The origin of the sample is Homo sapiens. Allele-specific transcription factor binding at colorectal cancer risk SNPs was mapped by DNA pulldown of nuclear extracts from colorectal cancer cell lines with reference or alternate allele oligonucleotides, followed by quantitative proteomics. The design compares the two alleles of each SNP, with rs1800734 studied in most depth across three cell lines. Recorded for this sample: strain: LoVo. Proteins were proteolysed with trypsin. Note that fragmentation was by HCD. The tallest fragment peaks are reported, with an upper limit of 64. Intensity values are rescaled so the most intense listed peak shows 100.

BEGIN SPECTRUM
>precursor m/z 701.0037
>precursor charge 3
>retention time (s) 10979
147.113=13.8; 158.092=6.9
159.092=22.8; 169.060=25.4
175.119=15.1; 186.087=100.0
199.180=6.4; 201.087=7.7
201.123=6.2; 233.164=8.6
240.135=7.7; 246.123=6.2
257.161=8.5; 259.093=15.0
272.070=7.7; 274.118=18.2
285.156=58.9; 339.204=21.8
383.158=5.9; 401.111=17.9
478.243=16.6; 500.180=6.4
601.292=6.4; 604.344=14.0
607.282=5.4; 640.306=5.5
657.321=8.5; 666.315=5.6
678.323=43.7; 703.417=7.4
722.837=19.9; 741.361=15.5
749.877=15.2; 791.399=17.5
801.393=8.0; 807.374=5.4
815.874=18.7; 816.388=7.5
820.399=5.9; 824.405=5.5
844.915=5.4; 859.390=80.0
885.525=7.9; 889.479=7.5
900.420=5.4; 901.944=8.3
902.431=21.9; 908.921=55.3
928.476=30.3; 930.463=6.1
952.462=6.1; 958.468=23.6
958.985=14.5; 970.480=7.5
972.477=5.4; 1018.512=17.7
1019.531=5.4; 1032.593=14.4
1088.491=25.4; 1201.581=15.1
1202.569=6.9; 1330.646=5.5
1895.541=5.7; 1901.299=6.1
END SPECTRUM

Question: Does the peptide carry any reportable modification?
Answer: Yes, it is modified: carbamidomethylation on C10.

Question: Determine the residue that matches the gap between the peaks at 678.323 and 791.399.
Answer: Difference 113.076, in line with leucine or isoleucine (L/I) (residue mass 113.084).

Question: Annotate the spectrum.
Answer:
- 175.119: y1 +R
- 478.243: y4 +TMA
- 607.282: y5 +E
- 678.323: y6 +A
- 791.399: y7 +I
- 928.476: y8 +H
- 1088.491: y9 +C(cam)
- 1201.581: y10 +L
- 601.292: y10++
- 1330.646: y11 +E
- 722.837: y12++ +N
- 815.874: y13++ +W
- 859.390: y14++ +S
- 908.921: y15++ +V
- 958.468: y16++ +V
- 186.087: b2 +AN
- 285.156: b3 +V
- 900.420: b8
- 807.374: y13-NH3++
- 169.060: b2-NH3
- 640.306: b6-NH3
- 158.092: a2
- 257.161: a3
- 201.087: int AE
- 246.123: int SW-CO
- 274.118: int SW
- 159.092: imm. W

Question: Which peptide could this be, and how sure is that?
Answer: ANVVSWNELC(cam)HIAETMAR (confidence 99%)

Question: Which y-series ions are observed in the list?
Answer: y1, y4, y5, y6, y7, y8, y9, y10, y11, y12, y13, y14, y15 and y16.